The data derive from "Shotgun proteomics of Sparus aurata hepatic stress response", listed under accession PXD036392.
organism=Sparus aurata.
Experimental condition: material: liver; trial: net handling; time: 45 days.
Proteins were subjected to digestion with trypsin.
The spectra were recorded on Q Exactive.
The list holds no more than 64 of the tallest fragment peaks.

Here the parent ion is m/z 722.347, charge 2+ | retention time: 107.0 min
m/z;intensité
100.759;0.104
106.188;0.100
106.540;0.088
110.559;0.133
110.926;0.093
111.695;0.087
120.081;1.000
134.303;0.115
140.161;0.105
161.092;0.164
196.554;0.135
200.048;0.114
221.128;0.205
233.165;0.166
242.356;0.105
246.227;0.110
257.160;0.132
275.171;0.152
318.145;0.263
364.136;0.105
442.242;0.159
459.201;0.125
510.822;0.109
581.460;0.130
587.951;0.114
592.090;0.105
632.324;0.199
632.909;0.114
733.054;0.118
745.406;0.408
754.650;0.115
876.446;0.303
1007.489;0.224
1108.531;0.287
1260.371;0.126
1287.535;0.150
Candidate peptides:
1. TSFTMMIEEVQK, very strong
Modifications: none
Chemical formula: C62H102N14O21S2
Calculated monoisotopic mass: 1442.6785 Da
Matched intensity: 52%
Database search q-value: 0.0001
Neutral mass: 1442.679 Da
Peaks accounted for:
- immonium F, 120.081
- a(2), 161.092
- y(2)-H2O, 257.160
- y(2), 275.171
- b(3)-H2O, 318.145
- int TMM, 364.136
- y(5), 632.324
- y(6), 745.406
- y(7), 876.446
- y(8), 1007.489
- y(9), 1108.531